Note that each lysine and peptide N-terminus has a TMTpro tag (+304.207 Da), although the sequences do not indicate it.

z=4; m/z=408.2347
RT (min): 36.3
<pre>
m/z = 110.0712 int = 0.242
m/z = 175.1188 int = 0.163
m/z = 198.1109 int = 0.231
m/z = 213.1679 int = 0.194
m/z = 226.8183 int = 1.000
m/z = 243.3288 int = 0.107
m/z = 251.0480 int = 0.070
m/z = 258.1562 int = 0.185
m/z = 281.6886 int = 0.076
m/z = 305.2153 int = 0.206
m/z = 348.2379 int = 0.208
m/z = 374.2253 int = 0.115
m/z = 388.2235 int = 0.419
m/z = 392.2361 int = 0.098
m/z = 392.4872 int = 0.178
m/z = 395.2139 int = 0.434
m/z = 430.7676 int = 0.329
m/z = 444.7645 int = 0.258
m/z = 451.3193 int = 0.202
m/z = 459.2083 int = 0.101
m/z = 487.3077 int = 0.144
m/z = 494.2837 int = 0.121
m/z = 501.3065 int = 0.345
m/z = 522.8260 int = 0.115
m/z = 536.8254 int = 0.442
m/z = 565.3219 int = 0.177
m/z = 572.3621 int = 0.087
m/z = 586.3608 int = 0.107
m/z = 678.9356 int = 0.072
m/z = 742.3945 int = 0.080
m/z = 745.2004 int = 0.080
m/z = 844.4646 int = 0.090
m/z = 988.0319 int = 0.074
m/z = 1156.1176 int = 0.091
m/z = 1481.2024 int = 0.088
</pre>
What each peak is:
y(1): 175.12
y(3): 459.21
y(6): 742.39
b(4)^2: 388.22
b(5)^2: 444.76
b(6)^2: 501.31
b(7)^2: 536.83
b(8)^2: 586.36
y(2)-64: 258.16
y(3)-64: 395.21
y(4)-64: 494.28
y(5)-64: 565.32
p-64^4: 392.24
immonium H: 110.07
tag ion: 305.22
p-64^4 M+1: 392.49
Proposed peptides: {"GREQILAVHM[Oxidation]R": 0.99}
PTMs: oxidation on M10
Chemical formula: C63[13C]7H121N21[15N]2O19S
Intensity explained: 51%
Backbone bonds with an ion: 6 of 10
Protein: ATP-dependent zinc metalloprotease FtsH 1 (ftsH1, Q6MLS7)
Position in protein: 337-347
Protein's organism: Bdellovibrio bacteriovorus
Observed mass: 1628.910 Da
Residues whose order the peaks leave open: G1-Q4, H9-M10

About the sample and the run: Source species: Bdellovibrio bacteriovorus HD100. Sample conditions: strain: HD100 and K-12 MG1655; material: cell pellet; genotype: wild type; medium: Ca/HEPES buffer. Cleaved with trypsin. Acquired on Orbitrap Fusion Lumos.